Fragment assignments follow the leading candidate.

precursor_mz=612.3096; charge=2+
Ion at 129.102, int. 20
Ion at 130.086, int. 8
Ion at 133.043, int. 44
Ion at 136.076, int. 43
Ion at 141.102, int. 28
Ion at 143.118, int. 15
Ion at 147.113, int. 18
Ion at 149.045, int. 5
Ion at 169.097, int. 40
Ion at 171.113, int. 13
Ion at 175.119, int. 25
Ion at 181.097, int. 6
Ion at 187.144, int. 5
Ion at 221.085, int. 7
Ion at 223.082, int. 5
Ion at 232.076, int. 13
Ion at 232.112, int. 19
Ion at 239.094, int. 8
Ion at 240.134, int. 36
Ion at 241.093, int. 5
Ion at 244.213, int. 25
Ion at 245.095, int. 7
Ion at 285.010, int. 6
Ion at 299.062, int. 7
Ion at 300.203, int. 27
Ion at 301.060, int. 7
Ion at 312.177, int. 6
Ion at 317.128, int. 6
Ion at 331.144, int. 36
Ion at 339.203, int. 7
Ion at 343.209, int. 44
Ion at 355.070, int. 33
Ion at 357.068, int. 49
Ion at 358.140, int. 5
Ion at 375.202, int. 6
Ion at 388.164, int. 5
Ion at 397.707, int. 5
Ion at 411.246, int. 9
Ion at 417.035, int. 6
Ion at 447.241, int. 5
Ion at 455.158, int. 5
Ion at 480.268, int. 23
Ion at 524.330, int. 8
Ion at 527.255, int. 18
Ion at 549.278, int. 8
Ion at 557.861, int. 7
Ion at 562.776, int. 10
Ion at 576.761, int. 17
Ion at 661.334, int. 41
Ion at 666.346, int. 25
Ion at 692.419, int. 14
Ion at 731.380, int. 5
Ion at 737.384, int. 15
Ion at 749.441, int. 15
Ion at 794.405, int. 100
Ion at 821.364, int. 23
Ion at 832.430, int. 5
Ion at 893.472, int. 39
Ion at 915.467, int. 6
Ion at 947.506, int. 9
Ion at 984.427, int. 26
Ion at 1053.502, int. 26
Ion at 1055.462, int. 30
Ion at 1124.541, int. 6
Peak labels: y7 = 794.405 | imm C(cam) = 133.043 | y3 = 343.209 | y8 = 893.472 | b3 = 331.144 | y9 = 1053.502 | y1 = 175.119 | y5 = 666.346 | y4 = 480.268 | y9(2+) = 527.255 | y6 = 737.384 | a2 = 143.118 | b2 = 171.113 | y10(2+) = 562.776 | y10 = 1124.541 | internal C(+57.02)VG = 317.128 | internal AC(+57.02)VG = 388.164 | y7(2+) = 397.707 | y8(2+) = 447.241
Call: VAC(+57.02)VGAWHPAR
Posterior probability: 0.99
Modifications: carbamidomethylation on C3
Chemical formula: C54H82N18O13S
Mass error: +1.4 ppm
Bond coverage: 9 of 10
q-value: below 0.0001
Measured neutral mass: 1222.605 Da
Residues whose order the peaks leave open: P9-A10
Apparently also in the isolation window: APAYC(+57.02)PC(+57.02)GSIK, charge 2, m/z 612.28; its peaks: y1 = 147.113 | b2 = 169.097 | b3 = 240.134 | y6 = 661.334 | y7 = 821.364 | y8 = 984.427 | y9 = 1055.462

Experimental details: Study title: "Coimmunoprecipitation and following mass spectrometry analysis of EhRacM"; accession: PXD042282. Taxonomy: Entamoeba histolytica HM-1:IMSS. The digestion used trypsin. Run on Orbitrap Fusion Lumos.